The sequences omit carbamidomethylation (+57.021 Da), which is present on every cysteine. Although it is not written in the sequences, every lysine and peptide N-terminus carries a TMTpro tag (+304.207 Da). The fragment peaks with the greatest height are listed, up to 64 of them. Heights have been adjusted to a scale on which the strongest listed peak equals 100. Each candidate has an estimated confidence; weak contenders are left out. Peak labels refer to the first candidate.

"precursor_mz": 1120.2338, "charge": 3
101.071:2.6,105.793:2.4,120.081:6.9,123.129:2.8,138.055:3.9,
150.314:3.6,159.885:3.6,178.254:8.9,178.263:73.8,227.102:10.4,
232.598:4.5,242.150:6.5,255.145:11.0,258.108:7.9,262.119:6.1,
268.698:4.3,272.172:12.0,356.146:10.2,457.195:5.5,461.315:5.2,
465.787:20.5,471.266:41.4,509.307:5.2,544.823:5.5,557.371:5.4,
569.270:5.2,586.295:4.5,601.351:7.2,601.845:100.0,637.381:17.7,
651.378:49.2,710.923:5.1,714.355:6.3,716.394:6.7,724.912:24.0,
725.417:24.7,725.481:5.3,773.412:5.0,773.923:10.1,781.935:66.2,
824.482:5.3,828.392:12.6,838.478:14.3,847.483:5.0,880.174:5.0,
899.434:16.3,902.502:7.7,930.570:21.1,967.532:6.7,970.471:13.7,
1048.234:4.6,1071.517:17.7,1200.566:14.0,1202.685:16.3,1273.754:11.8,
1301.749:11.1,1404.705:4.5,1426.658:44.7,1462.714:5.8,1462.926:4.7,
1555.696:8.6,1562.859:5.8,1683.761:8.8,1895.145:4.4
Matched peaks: Imm-Q at 101.07; Imm-F at 120.08; int(EP) at 227.10; int(IQ) at 242.15; y2-NH3 at 255.15; int(QE) at 258.11; int(FN) at 262.12; y2 at 272.17; int(EPE) at 356.15; int(PEET) at 457.20; b1 at 461.32; b6 2+ at 465.79; y5 at 471.27; b7 2+ at 509.31; b8 2+ at 544.82; b2-NH3 at 557.37; y6-NH3 at 569.27; y6 at 586.30; b9 2+ at 601.85; b10 2+ at 651.38; y7 at 714.36; b11-NH3 2+ at 716.39; b11 2+ at 724.91; b11 2+ isotope at 725.42; b12 2+ at 781.94; y8 at 828.39; b13 2+ at 838.48; y9 at 899.43; b14 2+ at 902.50; b6 at 930.57; y10 at 970.47; y11 at 1071.52; y12 at 1200.57; b9 at 1202.69; a10 at 1273.75; b10 at 1301.75; y14 at 1426.66; y15 at 1555.70; b12 at 1562.86; y16 at 1683.76
Putative peptide: RLLGADSANVFNIQEPEETAANQDAGAPR
How sure: firm, 99%
Also possible: none close
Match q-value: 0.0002

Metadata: Organism(s): Mus musculus. The sample: material: heart. Proteolytic enzyme: trypsin. Setup: Orbitrap Fusion Lumos, HCD.